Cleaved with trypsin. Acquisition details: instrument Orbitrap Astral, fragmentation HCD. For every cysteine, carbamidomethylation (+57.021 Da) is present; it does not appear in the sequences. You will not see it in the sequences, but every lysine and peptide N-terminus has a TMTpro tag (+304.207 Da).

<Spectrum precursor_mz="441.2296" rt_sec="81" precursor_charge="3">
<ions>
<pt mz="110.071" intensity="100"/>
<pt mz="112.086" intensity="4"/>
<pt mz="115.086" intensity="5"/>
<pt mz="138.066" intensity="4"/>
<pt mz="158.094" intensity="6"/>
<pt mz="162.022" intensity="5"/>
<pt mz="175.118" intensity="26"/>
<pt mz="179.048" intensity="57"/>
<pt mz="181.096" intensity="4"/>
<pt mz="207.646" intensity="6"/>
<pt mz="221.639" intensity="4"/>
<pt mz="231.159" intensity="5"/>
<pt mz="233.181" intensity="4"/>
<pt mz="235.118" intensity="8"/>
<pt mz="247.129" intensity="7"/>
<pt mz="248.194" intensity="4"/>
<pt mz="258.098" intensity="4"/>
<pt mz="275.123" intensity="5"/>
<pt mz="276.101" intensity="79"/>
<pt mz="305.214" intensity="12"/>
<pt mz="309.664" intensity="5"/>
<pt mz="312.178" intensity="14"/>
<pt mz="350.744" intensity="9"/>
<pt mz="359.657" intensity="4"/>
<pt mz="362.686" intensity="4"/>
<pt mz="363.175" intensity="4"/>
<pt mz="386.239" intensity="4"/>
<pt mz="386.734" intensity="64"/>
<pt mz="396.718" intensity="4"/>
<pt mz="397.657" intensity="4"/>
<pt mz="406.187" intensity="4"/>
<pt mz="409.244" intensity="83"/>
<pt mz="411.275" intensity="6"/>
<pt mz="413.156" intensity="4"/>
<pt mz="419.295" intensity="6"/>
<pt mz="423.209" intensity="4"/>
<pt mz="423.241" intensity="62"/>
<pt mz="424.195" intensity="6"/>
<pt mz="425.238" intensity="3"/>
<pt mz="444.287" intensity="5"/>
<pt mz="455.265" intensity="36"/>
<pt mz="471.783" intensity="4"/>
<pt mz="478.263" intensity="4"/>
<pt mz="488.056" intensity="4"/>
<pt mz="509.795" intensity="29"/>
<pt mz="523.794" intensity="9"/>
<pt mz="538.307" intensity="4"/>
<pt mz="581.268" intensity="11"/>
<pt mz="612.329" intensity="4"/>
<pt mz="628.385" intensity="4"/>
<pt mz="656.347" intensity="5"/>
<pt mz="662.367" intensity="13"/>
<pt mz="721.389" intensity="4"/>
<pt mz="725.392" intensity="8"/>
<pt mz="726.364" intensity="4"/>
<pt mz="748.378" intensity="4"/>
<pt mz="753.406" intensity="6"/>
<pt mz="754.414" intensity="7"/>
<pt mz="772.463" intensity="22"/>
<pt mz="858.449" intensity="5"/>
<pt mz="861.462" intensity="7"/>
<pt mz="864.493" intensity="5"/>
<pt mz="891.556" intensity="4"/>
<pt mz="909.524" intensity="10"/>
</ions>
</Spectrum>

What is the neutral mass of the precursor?
The calculation (m/z − 1.00728) × 3 returns 1320.667 Da.

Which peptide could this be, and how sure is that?
RVPDHHPC
Certainty: probable

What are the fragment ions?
[(110.071, "immonium H"), (112.086, "immonium R-17"), (179.048, "y1"), (231.159, "b1^2"), (235.118, "HP internal"), (247.129, "HH-28 internal"), (275.123, "HH internal"), (276.101, "y2"), (305.214, "cleaved tag"), (386.734, "b4^2"), (413.156, "y3"), (455.265, "b5^2"), (523.794, "b6^2"), (772.463, "b4"), (909.524, "b5")]

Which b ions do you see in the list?
b1, b4, b5 and b6.

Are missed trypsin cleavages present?
Missed after R1; count 1.

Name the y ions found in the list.
y1, y2 and y3.